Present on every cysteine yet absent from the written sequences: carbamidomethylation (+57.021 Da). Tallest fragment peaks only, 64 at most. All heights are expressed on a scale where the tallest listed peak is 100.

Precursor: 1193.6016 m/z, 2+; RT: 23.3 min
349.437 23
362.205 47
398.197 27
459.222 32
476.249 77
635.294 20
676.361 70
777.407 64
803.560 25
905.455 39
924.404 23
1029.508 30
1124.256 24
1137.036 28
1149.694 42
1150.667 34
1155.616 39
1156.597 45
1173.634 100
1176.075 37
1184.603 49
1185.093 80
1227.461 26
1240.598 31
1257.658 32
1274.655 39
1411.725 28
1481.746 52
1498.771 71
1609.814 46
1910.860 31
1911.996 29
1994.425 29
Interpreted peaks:
| m/z | ion |
|---|---|
| 362.205 | y_3 |
| 476.249 | y_4 |
| 676.361 | y_6 |
| 777.407 | y_7 |
| 905.455 | y_8 |
| 1274.655 | y_11 |
| 1411.725 | y_12 |
| 1498.771 | y_13 |
| 1029.508 | y_19(2+) |
| 1240.598 | b_13 |
| 1481.746 | b_15 |
| 1609.814 | b_16 |
| 459.222 | y_4-NH3 |
| 1257.658 | y_11-NH3 |
| 398.197 | b_5-H2O |
| 1184.603 | precursor-H2O(2+) |
| 1185.093 | precursor-NH3(2+) |
Match: IGASSASNSLSHQQLQTSINNTK
ID confidence: 0.90
Formula: C97H164N32O38
Calculated mass: 2385.1884 Da
Bond coverage: 10 of 22
Precursor neutral mass: 2385.189 Da

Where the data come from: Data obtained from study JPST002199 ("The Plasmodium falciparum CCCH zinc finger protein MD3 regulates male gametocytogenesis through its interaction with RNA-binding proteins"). The study asks how the CCCH zinc finger protein MD3 controls male gametocyte development in Plasmodium falciparum. Proximity labelling (BioID) of MD3 in gametocytes, followed by mass spectrometry of the biotinylated proteins, was used to map its interaction network. Conditions of this sample: organism: Plasmodium falciparum. The protease here was trypsin. Precursor fragmentation: HCD.